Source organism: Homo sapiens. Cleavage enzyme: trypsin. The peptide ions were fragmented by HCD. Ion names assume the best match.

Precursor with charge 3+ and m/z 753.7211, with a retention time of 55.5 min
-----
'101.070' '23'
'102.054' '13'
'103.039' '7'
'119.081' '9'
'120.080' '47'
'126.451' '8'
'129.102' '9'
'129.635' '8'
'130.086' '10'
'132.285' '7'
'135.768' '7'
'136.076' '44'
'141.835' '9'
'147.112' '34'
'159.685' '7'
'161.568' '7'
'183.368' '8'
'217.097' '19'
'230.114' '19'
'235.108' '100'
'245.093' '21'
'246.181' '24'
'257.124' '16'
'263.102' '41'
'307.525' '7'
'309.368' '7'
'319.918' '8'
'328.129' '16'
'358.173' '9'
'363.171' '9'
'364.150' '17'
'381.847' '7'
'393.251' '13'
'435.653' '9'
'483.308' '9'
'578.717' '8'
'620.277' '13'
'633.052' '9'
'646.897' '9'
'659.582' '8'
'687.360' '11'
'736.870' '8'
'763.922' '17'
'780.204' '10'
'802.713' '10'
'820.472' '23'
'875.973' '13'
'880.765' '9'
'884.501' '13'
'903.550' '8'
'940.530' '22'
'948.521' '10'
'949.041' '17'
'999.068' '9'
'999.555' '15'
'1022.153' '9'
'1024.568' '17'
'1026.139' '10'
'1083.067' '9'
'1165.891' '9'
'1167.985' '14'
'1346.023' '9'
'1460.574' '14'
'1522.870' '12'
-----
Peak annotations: 147.11 y1 +K, 246.18 y2 +V, 393.25 y3 +F, 763.92 y14++, 948.52 y17++ +QQL, 263.10 b2 +[+42.0106]-GY, 364.15 b3 +T, 620.28 b5 +QQ, 129.10 y1-H2O, 130.09 y1-NH3, 875.97 y16-NH3++, 245.09 b2-H2O, 235.11 a2, 230.11 TQ internal, 257.12 QQ internal, 358.17 TQQ internal, 101.07 Q immonium, 120.08 F immonium, 136.08 Y immonium
Ranked matches:
- [+42.0106]-GYTQQLAFRQPSSAFAAFVK: 90%
Mods: acetylation on the N-terminus; Elemental formula: C105H155N27O29; Precursor error: -3.1 ppm; Matched intensity: 50%; From protein: Complement C3 (C3, P01024); Protein positions: 1052-1071; Protein's organism: Homo sapiens; Order not fixed by the main ion series: G1-Y2, A7-A17